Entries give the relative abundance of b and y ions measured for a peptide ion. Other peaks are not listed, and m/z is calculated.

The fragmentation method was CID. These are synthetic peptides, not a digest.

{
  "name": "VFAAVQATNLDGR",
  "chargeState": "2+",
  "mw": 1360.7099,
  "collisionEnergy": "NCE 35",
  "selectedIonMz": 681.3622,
  "productMz": [232.14, 247.14, 318.18, 347.17, 373.69, 389.22, 460.25, 487.26, 488.29, 522.78, 558.29, 574.29, 616.35, 631.83, 675.34, 687.38, 746.38, 788.43, 874.44, 902.47, 973.51, 1015.56, 1044.54, 1115.58, 1130.58, 1187.61],
  "RelativeIntensity": [15, 11, 18, 25, 1, 31, 37, 4, 45, 2, 17, 38, 39, 7, 51, 4, 65, 13, 100, 15, 38, 23, 18, 22, 17, 5],
  "label": ["y2", "b2", "b3", "y3", "y7++", "b4", "y4", "y9++", "b5", "y10++", "y11++", "y5", "b6", "y12++", "y6", "b7", "y7", "b8", "y8", "b9", "y9", "b10", "y10", "y11", "b11", "b12"]
}

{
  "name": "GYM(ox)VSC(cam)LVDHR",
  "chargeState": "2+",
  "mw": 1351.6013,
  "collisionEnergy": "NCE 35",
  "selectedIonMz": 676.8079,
  "productMz": [221.09, 312.18, 368.13, 400.20, 427.20, 443.71, 467.20, 493.25, 526.27, 554.23, 566.77, 589.75, 639.36, 648.30, 714.26, 799.39, 827.34, 886.42, 926.41, 985.49, 1041.44, 1132.52, 1178.50],
  "RelativeIntensity": [2, 67, 22, 2, 33, 5, 6, 8, 31, 10, 55, 3, 27, 15, 3, 43, 17, 100, 21, 42, 13, 4, 12],
  "label": ["b2", "y2", "b3", "y6++", "y3", "y7++", "b4", "y8++", "y4", "b5", "y9++", "b10++", "y5", "y10++", "b6", "y6", "b7", "y7", "b8", "y8", "b9", "y9", "b10"]
}

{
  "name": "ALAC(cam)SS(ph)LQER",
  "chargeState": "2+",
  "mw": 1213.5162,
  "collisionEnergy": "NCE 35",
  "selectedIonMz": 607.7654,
  "productMz": [175.12, 185.13, 256.17, 304.16, 356.65, 416.20, 432.22, 480.19, 503.23, 515.70, 545.30, 572.25, 670.23, 712.30, 783.31, 799.33, 911.37, 959.37, 1030.40, 1040.41],
  "RelativeIntensity": [5, 9, 11, 28, 1, 29, 41, 37, 9, 100, 18, 32, 3, 21, 5, 41, 10, 18, 29, 6],
  "label": ["y1", "b2", "b3", "y2", "y5++", "b4", "y3", "y7++", "b5", "y8++", "y4", "y9++", "b6", "y5", "b7", "y6", "b8", "y7", "y8", "b9"]
}

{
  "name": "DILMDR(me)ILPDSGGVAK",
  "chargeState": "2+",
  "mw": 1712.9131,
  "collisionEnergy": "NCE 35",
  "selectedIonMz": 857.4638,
  "productMz": [317.22, 342.20, 374.24, 431.26, 473.24, 492.78, 518.29, 563.83, 588.27, 621.35, 633.32, 642.34, 670.85, 686.87, 699.36, 730.37, 743.41, 748.89, 758.39, 784.41, 799.95, 843.46, 871.47, 956.54, 984.55, 1081.61, 1126.66, 1196.63, 1241.68, 1283.67, 1340.69, 1372.73, 1397.71, 1496.78, 1567.81],
  "RelativeIntensity": [2, 2, 3, 6, 1, 1, 80, 46, 2, 3, 3, 2, 3, 6, 12, 53, 9, 3, 8, 5, 70, 17, 8, 16, 87, 5, 5, 100, 2, 5, 4, 3, 12, 26, 18],
  "label": ["y3", "b3", "y4", "y5", "b4", "b8++", "y6", "y11++", "b5", "y12++", "y7", "b11++", "b12++", "y13++", "b13++", "y8", "y14++", "b14++", "b6", "b15++", "y15++", "y9", "b7", "y10", "b8", "b9", "y11", "b10", "y12", "b11", "b12", "y13", "b13", "b14", "b15"]
}

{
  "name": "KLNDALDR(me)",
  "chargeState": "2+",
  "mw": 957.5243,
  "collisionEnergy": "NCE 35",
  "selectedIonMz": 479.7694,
  "productMz": [189.13, 242.19, 304.16, 356.23, 417.25, 471.26, 488.28, 542.29, 603.31, 655.38, 717.35, 770.40, 830.44],
  "RelativeIntensity": [15, 4, 3, 1, 8, 100, 32, 1, 12, 2, 61, 20, 54],
  "label": ["y1", "b2", "y2", "b3", "y3", "b4", "y4", "b5", "y5", "b6", "y6", "b7", "y7"]
}

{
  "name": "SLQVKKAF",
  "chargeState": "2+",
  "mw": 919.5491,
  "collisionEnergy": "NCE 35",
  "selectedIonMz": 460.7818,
  "productMz": [166.09, 201.12, 237.12, 329.18, 360.72, 365.22, 378.24, 417.27, 428.25, 493.31, 556.35, 592.38, 684.44, 720.44, 755.48],
  "RelativeIntensity": [80, 33, 20, 60, 67, 20, 100, 33, 33, 33, 13, 53, 27, 33, 47],
  "label": ["y1", "b2", "y2", "b3", "y6++", "y3", "b7++", "y7++", "b4", "y4", "b5", "y5", "b6", "y6", "b7"]
}

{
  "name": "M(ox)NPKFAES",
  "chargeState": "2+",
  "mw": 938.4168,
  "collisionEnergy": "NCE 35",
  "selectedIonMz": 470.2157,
  "productMz": [235.09, 244.12, 262.09, 317.65, 339.68, 353.17, 359.14, 396.70, 417.69, 453.20, 487.23, 581.29, 634.30, 678.35, 705.34, 792.39, 834.38],
  "RelativeIntensity": [4, 2, 40, 1, 3, 3, 2, 3, 100, 31, 4, 4, 4, 79, 34, 3, 53],
  "label": ["y2", "b4++", "b2", "b5++", "y6++", "b6++", "b3", "y7++", "b7++", "y4", "b4", "y5", "b5", "y6", "b6", "y7", "b7"]
}

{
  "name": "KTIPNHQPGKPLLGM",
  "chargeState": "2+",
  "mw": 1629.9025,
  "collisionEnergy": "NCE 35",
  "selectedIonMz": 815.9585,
  "productMz": [320.16, 343.23, 410.23, 433.25, 440.29, 458.75, 470.77, 487.26, 530.30, 539.30, 551.31, 554.33, 596.32, 599.84, 644.85, 656.38, 658.40, 691.39, 701.39, 712.92, 715.42, 741.43, 751.91, 819.45, 916.50, 940.53, 973.52, 1077.59, 1101.62, 1191.63, 1288.68, 1311.75, 1401.77, 1502.81],
  "RelativeIntensity": [6, 11, 1, 3, 2, 5, 2, 2, 88, 6, 2, 7, 4, 4, 33, 23, 15, 30, 21, 100, 13, 36, 51, 21, 3, 7, 8, 14, 90, 4, 71, 2, 3, 2],
  "label": ["y3", "b3", "b7++", "y4", "b4", "b8++", "y9++", "b9++", "y5", "y10++", "b10++", "b5", "y11++", "b11++", "y12++", "b12++", "y6", "b6", "y13++", "b13++", "y7", "b14++", "y14++", "b7", "b8", "y9", "b9", "y10", "b10", "y11", "y12", "b12", "y13", "y14"]
}

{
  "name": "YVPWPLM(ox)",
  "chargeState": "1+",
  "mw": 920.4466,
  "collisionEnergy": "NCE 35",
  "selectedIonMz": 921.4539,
  "productMz": [376.19, 562.27, 659.32, 756.41],
  "RelativeIntensity": [32, 1, 100, 4],
  "label": ["y3", "y4", "y5", "b6"]
}

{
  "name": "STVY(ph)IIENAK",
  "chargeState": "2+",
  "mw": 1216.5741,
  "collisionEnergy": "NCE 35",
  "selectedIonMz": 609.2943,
  "productMz": [189.09, 218.15, 288.16, 332.19, 461.24, 515.25, 531.19, 565.78, 574.32, 644.27, 687.40, 757.35, 886.40, 930.43, 1000.44, 1029.50, 1071.48],
  "RelativeIntensity": [3, 3, 3, 22, 40, 100, 14, 7, 22, 11, 18, 21, 18, 62, 6, 23, 7],
  "label": ["b2", "y2", "b3", "y3", "y4", "y8++", "b4", "y9++", "y5", "b5", "y6", "b6", "b7", "y7", "b8", "y8", "b9"]
}

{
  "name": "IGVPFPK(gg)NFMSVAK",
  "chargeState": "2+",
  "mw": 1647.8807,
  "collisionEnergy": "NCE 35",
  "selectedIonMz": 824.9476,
  "productMz": [514.30, 568.30, 641.83, 682.36, 690.36, 739.89, 768.41, 796.40, 1135.59, 1282.66, 1379.71],
  "RelativeIntensity": [3, 20, 2, 1, 100, 9, 2, 3, 15, 1, 4],
  "label": ["b5", "y9++", "y10++", "y6", "y11++", "y12++", "y13++", "y7", "y9", "y10", "y11"]
}

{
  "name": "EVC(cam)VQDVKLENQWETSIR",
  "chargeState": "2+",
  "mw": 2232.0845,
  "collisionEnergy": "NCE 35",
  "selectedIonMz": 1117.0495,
  "productMz": [375.24, 389.15, 476.28, 488.22, 605.33, 616.28, 702.37, 721.85, 731.30, 751.90, 791.40, 809.42, 830.37, 873.44, 879.41, 919.46, 922.98, 929.94, 958.47, 973.45, 1002.99, 1029.99, 1033.51, 1052.53, 1071.55, 1162.55, 1200.59, 1275.63, 1314.64, 1403.73, 1442.69, 1502.80, 1617.82, 1628.77, 1745.88, 1757.82, 1844.95, 1858.86, 1945.90],
  "RelativeIntensity": [5, 5, 17, 4, 12, 4, 5, 2, 14, 21, 25, 5, 18, 8, 1, 18, 19, 2, 3, 2, 46, 2, 55, 20, 33, 70, 16, 97, 5, 100, 4, 79, 29, 4, 16, 7, 4, 2, 3],
  "label": ["y3", "b3", "y4", "b4", "y5", "b5", "y11++", "b12++", "b6", "y12++", "y6", "y13++", "b7", "y14++", "b14++", "y7", "y15++", "b15++", "b8", "b16++", "y16++", "b17++", "y8", "y17++", "b9", "y9", "b10", "y10", "b11", "y11", "b12", "y12", "y13", "b13", "y14", "b14", "y15", "b15", "b16"]
}